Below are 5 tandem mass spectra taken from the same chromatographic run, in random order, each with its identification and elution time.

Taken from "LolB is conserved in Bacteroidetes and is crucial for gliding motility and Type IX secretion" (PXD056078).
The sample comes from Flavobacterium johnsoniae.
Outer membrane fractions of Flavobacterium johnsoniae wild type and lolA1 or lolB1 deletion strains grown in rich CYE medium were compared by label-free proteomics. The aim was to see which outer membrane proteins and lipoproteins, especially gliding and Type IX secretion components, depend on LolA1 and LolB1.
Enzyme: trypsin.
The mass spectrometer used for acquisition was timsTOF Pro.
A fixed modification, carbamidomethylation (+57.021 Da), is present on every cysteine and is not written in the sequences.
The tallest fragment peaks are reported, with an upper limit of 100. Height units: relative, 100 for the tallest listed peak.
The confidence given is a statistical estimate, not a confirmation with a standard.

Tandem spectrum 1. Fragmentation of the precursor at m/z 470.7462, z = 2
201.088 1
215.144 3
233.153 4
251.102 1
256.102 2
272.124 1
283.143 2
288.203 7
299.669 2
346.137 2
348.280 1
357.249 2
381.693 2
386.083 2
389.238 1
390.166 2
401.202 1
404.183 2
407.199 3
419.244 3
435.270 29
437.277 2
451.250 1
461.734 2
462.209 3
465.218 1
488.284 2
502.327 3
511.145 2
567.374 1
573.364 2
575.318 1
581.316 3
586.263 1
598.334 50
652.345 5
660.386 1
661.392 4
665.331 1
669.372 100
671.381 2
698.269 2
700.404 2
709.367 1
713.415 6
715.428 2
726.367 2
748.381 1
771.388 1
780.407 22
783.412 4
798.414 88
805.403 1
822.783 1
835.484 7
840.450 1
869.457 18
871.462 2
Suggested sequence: AAEAYFLR (very strong, 99%)
Fragment ions: internal AE at 201.088, b3 at 272.124, y2 at 288.203, y4²⁺ at 299.669, y3 at 435.270, y4 at 598.334, y5-NH3 at 652.345, y5 at 669.372, y6-H2O at 780.407, y6 at 798.414, y7 at 869.457
Elution time: 30.5 minutes

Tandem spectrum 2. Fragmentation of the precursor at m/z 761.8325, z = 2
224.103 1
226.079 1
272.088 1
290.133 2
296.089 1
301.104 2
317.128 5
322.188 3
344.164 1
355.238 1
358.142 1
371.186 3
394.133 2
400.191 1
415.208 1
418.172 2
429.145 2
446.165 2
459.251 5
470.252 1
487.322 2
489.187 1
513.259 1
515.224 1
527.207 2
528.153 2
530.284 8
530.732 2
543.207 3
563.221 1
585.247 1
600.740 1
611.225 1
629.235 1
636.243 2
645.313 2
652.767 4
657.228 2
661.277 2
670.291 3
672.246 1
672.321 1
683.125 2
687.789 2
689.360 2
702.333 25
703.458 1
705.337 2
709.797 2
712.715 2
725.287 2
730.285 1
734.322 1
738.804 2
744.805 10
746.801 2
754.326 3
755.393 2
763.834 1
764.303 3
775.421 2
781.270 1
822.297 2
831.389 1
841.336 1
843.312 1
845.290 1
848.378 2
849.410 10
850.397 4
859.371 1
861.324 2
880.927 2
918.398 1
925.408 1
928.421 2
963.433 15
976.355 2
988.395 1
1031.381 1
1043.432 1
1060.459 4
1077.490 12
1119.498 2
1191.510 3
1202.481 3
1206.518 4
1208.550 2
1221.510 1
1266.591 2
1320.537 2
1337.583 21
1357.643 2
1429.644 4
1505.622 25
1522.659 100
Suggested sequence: GQMENNFGDAHFR (very strong, 99%)
Fragment ions: b3 at 317.128, y2 at 322.188, b4-NH3 at 429.145, b4 at 446.165, y3 at 459.251, y4-NH3 at 513.259, y4 at 530.284, y9-NH3²⁺ at 530.732, y5 at 645.313, b6-NH3 at 657.228, y6 at 702.333, y7-H2O at 831.389, y7 at 849.410, b8-NH3 at 861.324, y8 at 963.433, b9-NH3 at 976.355, y9-NH3 at 1060.459, y9 at 1077.490, y10 at 1206.518, y11-NH3 at 1320.537, y11 at 1337.583, prec at 1522.659
Elution time: 23.9 minutes

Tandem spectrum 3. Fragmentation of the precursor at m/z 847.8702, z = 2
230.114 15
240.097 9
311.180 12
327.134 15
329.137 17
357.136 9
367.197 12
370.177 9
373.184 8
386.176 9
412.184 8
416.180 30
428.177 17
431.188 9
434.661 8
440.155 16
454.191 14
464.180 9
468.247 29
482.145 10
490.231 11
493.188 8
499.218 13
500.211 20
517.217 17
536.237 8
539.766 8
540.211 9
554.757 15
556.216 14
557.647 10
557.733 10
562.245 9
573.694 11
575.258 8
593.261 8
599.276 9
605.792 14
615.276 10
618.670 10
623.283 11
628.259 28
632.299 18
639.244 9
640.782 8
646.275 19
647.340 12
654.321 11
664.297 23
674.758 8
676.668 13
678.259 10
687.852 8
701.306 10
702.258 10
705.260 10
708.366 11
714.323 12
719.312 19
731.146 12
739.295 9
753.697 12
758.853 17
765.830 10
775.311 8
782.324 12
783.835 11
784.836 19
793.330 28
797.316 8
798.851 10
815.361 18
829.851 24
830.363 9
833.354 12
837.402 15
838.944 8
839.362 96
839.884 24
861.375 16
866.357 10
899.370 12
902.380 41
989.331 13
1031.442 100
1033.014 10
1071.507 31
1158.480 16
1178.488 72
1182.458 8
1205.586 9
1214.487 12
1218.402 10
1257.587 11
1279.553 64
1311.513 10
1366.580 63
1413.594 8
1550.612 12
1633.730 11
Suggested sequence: AGEASTFESTDMTGYK (very strong, 99%)
Fragment ions: a3 at 230.114, b3-H2O at 240.097, y3 at 367.197, b5 at 416.180, y4 at 468.247, b6-H2O at 499.218, b6 at 517.217, y5 at 599.276, b7-H2O at 646.275, b7 at 664.297, y6 at 714.323, y13²⁺ at 719.312, b8-H2O at 775.311, y14²⁺ at 783.835, b8 at 793.330, y7 at 815.361, prec-NH3²⁺ at 839.362, y8 at 902.380, y9 at 1031.442, y10 at 1178.488, y11 at 1279.553, y12 at 1366.580
Elution time: 27.3 minutes

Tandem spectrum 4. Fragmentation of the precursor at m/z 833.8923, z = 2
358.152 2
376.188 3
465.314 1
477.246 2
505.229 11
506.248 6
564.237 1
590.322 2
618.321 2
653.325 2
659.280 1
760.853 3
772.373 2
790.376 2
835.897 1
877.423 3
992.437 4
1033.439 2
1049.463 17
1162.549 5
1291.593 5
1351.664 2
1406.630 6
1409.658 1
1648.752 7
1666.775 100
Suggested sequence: FLDEIGDSHFSSNAK (very strong, 99%)
Fragment ions: b3 at 376.188, b4 at 505.229, y5 at 506.248, a5 at 590.322, b5 at 618.321, y6 at 653.325, b12-H2O²⁺ at 659.280, y7-H2O at 772.373, b7 at 790.376, y8 at 877.423, y9 at 992.437, y10 at 1049.463, y11 at 1162.549, y12 at 1291.593, y13 at 1406.630, prec at 1666.775
Elution time: 31.1 minutes

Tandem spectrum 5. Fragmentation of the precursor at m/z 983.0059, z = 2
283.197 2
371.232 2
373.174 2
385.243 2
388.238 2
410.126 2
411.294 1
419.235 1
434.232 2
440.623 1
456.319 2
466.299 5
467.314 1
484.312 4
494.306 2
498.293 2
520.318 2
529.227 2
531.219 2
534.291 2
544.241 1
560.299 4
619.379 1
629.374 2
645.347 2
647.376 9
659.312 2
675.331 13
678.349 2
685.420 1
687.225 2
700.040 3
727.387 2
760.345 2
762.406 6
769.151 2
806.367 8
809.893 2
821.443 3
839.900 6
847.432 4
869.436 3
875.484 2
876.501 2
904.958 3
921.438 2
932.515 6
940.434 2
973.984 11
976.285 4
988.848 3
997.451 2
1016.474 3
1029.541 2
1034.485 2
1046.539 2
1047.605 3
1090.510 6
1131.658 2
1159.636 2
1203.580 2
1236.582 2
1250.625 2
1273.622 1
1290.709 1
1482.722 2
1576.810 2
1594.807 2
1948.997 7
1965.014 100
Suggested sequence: VGLTLYDLGNIMN(deam)GDIQK (strong, 95%)
Fragment ions: b4 at 371.232, internal GLTL at 385.243, a5 at 456.319, b5-H2O at 466.299, b5 at 484.312, y5 at 560.299, a6 at 619.379, b6-H2O at 629.374, b6 at 647.376, y6 at 675.331, b7 at 762.406, y7 at 806.367, y15-NH3²⁺ at 839.900, b8 at 875.484, y16²⁺ at 904.958, b9 at 932.515, prec-H2O²⁺ at 973.984, y9-NH3 at 1016.474, b10-NH3 at 1029.541, b10 at 1046.539, y10 at 1090.510, b11 at 1159.636, y11 at 1203.580, y14 at 1594.807
Elution time: 53.8 minutes